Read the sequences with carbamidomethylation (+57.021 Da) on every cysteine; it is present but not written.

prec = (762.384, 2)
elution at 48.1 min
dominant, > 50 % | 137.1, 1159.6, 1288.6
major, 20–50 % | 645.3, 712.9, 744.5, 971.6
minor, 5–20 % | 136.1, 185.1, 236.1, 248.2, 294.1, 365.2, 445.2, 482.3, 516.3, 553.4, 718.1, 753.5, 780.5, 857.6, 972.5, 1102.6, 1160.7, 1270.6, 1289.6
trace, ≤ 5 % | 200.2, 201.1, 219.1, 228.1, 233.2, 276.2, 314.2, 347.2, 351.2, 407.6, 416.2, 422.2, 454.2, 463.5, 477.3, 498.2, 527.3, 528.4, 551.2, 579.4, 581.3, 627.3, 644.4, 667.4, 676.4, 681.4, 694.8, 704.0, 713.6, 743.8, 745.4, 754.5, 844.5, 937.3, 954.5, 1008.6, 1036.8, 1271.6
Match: VK[+8.0142]EGMNIVEAMER[+10.0083]
Reliability: 99%
Explained intensity: 74% | Bond coverage: 12 of 12 | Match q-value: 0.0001 | Residues the ladder does not order: none
Peak annotations: 185.1 is y1; 219.1 is b2-NH3; 236.1 is b2; 314.2 is y2; 347.2 is b3-H2O; 365.2 is b3; 422.2 is b4; 445.2 is y3; 498.2 is y4-H2O; 516.3 is y4; 553.4 is b5; 627.3 is y5-H2O; 645.3 is y5; 667.4 is b6; 712.9 is y12 2+; 744.5 is y6; 745.4 is y6 isotope; 753.5 is p-H2O 2+; 780.5 is b7; 857.6 is y7; 954.5 is y8-NH3; 971.6 is y8; 972.5 is y8 isotope; 1008.6 is b9; 1102.6 is y9; 1159.6 is y10; 1160.7 is y10 isotope; 1270.6 is y11-H2O; 1288.6 is y11; 1289.6 is y11 isotope

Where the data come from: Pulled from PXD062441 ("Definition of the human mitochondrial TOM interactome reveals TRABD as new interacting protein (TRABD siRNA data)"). The material is from Homo sapiens. The study maps the human mitochondrial TOM complex interactome and identifies TRABD as a new interactor. In this dataset, HEK293 cells were treated with TRABD siRNA or non-targeting siRNA, SILAC labelled, and lysates were mixed to measure the effect of TRABD knockdown on the cellular proteome, in four biological replicates with a label switch. Protein digestion was performed with trypsin. The mass spectrometer used was Orbitrap Ascend, with HCD as the fragmentation method. Fragment masses are of low resolution, good to about 0.5 m/z.